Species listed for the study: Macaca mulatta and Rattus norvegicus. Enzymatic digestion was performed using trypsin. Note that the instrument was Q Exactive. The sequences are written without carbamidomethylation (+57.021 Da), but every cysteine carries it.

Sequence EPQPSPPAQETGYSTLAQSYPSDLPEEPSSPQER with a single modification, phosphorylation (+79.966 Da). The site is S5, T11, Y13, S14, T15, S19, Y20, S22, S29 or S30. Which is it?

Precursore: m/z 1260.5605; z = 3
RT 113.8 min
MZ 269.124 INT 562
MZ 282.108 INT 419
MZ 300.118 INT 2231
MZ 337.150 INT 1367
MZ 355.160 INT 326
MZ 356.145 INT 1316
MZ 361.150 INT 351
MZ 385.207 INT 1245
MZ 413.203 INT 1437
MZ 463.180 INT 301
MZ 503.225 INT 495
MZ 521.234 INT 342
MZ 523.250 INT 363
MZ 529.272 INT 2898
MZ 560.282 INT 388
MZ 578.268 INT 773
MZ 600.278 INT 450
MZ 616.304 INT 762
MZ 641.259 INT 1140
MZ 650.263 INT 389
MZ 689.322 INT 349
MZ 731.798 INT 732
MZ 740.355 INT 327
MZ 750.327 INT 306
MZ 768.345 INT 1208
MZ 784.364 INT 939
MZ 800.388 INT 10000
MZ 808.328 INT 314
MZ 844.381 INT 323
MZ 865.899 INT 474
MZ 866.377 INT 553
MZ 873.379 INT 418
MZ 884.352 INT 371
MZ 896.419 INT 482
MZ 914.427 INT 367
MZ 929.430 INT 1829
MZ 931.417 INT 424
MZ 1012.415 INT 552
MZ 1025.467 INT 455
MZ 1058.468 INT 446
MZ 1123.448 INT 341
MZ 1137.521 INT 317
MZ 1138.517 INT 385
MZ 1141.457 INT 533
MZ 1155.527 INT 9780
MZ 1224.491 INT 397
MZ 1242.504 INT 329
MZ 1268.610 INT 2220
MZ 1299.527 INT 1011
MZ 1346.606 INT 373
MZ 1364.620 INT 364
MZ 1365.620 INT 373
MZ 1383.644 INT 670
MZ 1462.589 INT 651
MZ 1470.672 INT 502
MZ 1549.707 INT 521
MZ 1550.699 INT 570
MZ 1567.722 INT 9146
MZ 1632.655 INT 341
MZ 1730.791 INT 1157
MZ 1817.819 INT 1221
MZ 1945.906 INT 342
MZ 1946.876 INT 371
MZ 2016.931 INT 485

Supporting ion data: b8 at 884.352, b9 at 1012.415 and b10 at 1141.457. Fit: S5, not T11. What is seen for b9 at 1012.415, b10 at 1141.457 and b12 at 1299.527 fits S5 and does not fit Y13. The modification must be on S5, not on S14, to fit b9 at 1012.415, b12 at 1299.527 and b13 at 1462.589. The peptide is EPQPS[+79.9663]PPAQETGYSTLAQSYPSDLPEEPSSPQER, with the modification on S5.

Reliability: 99%
What each peak is:
282.108: int. PSD-H2O
300.118: int. PSD
337.150: b3-H2O
355.160: b3
356.145: int. PEE
413.203: int. PSDL
463.180: int. YPSD
521.234: b5-H3PO4
523.250: int. PPAQE
529.272: y4
578.268: y10++
616.304: y5
784.364: y14++
800.388: y7
865.899: y15++
884.352: b8
929.430: y8
1012.415: b9
1058.468: y9
1123.448: b10-H2O
1137.521: y10-H2O
1138.517: y10-H2O isotope
1141.457: b10
1155.527: y10
1224.491: b11-H2O
1242.504: b11
1268.610: y11
1299.527: b12
1364.620: b13-H3PO4
1365.620: y12-H2O
1383.644: y12
1462.589: b13
1470.672: y13
1549.707: y14-H2O
1550.699: y14-NH3
1567.722: y14
1632.655: b15-H2O
1730.791: y15
1817.819: y16
2016.931: y18